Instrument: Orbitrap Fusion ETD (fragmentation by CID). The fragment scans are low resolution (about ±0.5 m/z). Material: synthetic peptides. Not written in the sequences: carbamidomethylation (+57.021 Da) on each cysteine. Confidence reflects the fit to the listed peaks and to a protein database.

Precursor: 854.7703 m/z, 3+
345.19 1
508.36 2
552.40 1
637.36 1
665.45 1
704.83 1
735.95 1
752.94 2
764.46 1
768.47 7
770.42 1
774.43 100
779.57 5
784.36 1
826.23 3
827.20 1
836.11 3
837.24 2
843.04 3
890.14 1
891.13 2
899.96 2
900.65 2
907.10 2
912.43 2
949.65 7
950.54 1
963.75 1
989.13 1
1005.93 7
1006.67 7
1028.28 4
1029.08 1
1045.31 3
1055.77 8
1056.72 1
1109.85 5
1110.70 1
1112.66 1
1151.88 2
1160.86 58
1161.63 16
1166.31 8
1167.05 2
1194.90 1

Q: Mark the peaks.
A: y12++ = 779.57, y13++ = 836.11, y14++ = 899.96, y15++ = 949.65, y17++ = 1055.77, y19++ = 1160.86, y19+++ = 774.43, b14++ = 826.23, b17++ = 1028.28, b18++ = 1109.85, b19++ = 1166.31

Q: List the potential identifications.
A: LEPLVLVQLSEHYEQM[Oxidation]EYLGR - near certain, 99%

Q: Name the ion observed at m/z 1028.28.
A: The signal at m/z 1028.28 corresponds to b17++, namely the first 17 residues (LEPLVLVQLSEHYEQME), charge 2+.

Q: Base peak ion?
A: The ion y19+++ accounts for m/z 774.43: the last 19 residues (PLVLVQLSEHYEQMEYLGR), charge 3+.

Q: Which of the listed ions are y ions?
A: y12, y13, y14, y15, y17 and y19.